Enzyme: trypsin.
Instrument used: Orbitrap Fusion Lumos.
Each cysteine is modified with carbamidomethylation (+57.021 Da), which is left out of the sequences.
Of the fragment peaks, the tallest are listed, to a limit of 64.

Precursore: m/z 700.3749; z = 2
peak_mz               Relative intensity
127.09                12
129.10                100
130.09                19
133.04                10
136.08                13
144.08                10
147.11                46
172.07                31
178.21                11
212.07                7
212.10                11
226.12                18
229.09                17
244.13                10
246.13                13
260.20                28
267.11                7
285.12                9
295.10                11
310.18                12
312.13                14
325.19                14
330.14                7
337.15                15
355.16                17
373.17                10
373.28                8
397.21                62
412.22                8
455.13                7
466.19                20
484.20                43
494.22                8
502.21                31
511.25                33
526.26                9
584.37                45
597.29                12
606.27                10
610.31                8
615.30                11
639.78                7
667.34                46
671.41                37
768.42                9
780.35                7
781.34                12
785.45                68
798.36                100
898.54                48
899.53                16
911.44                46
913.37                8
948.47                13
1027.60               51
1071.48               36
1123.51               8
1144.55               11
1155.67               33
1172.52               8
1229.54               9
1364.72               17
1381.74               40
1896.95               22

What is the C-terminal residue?
Lysine [K].

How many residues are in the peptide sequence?
Length: 12 residues.

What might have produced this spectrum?
EDKEINSPNLLK
Assignment confidence: 99%

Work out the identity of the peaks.
129.10 y1-H2O | 798.36 b7-H2O | 785.45 y7 | 898.54 y8 | 147.11 y1 | 584.37 y5 | 484.20 b4-H2O | 671.41 y6 | 1155.67 y10 | 502.21 b4 | 260.20 y2 | 130.09 y1-NH3 | 355.16 b3-H2O | 325.19 internal PNL | 597.29 b5-H2O | 615.30 b5 | 212.10 internal PN | 373.17 b3 | 244.13 internal DK | 768.42 y7-NH3 | 373.28 y3 | 412.22 internal INSP

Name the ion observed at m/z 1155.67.
The ion y10 accounts for m/z 1155.67: the last 10 residues (KEINSPNLLK), charge 1+.

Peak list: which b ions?
b3, b4 and b5.

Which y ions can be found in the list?
y1, y2, y3, y5, y6, y7, y8 and y10.